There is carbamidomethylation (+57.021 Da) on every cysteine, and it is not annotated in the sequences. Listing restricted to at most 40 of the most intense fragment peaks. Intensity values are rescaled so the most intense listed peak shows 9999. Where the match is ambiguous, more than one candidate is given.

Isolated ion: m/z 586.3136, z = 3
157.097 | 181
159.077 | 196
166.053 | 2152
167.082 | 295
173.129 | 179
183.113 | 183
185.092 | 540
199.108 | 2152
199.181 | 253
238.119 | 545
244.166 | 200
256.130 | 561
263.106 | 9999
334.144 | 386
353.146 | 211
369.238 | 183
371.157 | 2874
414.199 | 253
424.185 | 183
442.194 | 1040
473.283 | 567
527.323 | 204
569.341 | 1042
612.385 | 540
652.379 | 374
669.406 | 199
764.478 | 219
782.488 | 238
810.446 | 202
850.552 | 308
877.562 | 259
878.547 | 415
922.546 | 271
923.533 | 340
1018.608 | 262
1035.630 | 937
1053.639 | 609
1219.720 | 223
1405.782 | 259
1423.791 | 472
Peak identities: 166.053 is y1 +M(+15.99); 263.106 is y2 +P; 334.144 is y3 +A; 669.406 is b7; 782.488 is b8 +I; 1053.639 is b11 +ISA; 527.323 is b11++; 1423.791 is b15; 199.108 is y2-CH4SO; 652.379 is b7-NH3; 764.478 is b8-H2O; 877.562 is b9-H2O; 878.547 is b9-NH3; 1035.630 is b11-H2O; 1219.720 is b13-H2O; 1405.782 is b15-H2O; 157.097 is PS-CO internal; 159.077 is SA internal; 167.082 is PS-H2O internal; 185.092 is PS internal; 238.119 is SAP-H2O internal; 256.130 is SAP internal; 371.157 is PSAD internal; 442.194 is PSADA internal
Interpretation: QGGAKKVIISAPSADAPM(+15.99)
Posterior probability: 0.90
Modified residues: oxidation on M18 | Formula: C75H129N21O25S | Explained intensity: 83% | Bond coverage: 6 of 17 | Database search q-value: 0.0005 | Peptide ends: one end was not made by the enzyme

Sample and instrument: Source species: Caenorhabditis elegans. enzyme=chymotrypsin.